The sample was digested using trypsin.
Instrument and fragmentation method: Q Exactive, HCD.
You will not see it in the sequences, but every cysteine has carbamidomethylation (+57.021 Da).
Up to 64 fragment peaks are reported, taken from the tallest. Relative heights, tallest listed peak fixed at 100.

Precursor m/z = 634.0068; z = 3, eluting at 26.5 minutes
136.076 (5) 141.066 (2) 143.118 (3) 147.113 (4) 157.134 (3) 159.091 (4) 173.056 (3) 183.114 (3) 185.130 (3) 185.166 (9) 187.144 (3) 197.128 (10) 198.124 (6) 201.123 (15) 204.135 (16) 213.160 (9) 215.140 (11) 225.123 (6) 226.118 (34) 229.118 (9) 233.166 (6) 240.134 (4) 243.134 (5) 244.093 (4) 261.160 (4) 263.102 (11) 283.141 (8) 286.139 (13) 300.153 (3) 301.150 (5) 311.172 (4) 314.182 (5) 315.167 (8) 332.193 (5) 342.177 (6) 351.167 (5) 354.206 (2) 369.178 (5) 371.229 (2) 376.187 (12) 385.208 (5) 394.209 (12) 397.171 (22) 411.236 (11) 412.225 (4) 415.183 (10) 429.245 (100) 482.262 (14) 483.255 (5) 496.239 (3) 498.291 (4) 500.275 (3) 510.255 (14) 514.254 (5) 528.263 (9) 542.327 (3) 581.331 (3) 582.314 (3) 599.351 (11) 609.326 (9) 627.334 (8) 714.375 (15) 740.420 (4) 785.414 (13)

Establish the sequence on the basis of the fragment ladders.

At charge 3+, a precursor m/z of 634.0068 gives a neutral mass of 1898.999 Da.

y ladder, read from the C-terminal end, beginning with water plus a proton (19.018):
y1 147.113: +128.095 = K
y2 204.135: +57.022 = G
y3 332.193: +128.058 = Q
y4 429.245: +97.052 = P
y5 542.327: +113.082 = L/I
y6 599.351: +57.024 = G
y7 714.375: +115.024 = D
y8 785.414: +71.039 = A
Difference between MH+ and the last y ion: 1114.59 = an unread stretch

b ions in order from the N-terminus, measured from a proton (1.007):
b2 243.134: +242.127 = a gap that may be E + L/I, or K + N (this step gives no order)
b3 300.153: +57.019 = G
b4 415.183: +115.030 = D
b5 528.263: +113.080 = L/I
b6 627.334: +99.071 = V
b7 740.420: +113.086 = L/I

b 740.420 plus y 785.414 differs from the neutral mass plus two protons by 375.18 = an unread stretch

Combined: [gap 242.127]GDLVL[gap 375.18]ADGLPQGK. These steps give only the mass of each gap. Each L may be isoleucine.

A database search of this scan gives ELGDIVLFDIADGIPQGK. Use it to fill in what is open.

EL accounts for the 242.127 gap (calc. 242.127).
FDI accounts for the 375.18 gap (calc. 375.179).
Peptide mass: 1898.999 Da (calculated).

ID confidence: 99%
Peak annotations: y1 147.113, int. IA-CO 157.134, int. GD 173.056, int. IA 185.130, int. IV-CO 185.166, int. PQ-CO 198.124, int. DI-CO 201.123, y2 204.135, int. IV 213.160, a2 215.140, b2-H2O 225.123, int. PQ 226.118, int. DI 229.118, int. LF-CO 233.166, b2 243.134, int. ADG 244.093, int. LF 261.160, int. FD 263.102, int. PQG 283.141, int. LGD 286.139, b3 300.153, y3-H2O 314.182, y3-NH3 315.167, y3 332.193, int. LFD 376.187, int. GDIV 385.208, b4-H2O 397.171, y4-H2O 411.236, b4 415.183, y4 429.245, b5-H2O 510.255, b5 528.263, y5 542.327, y6 599.351, b6-H2O 609.326, b6 627.334, y7 714.375, b7 740.420, y8 785.414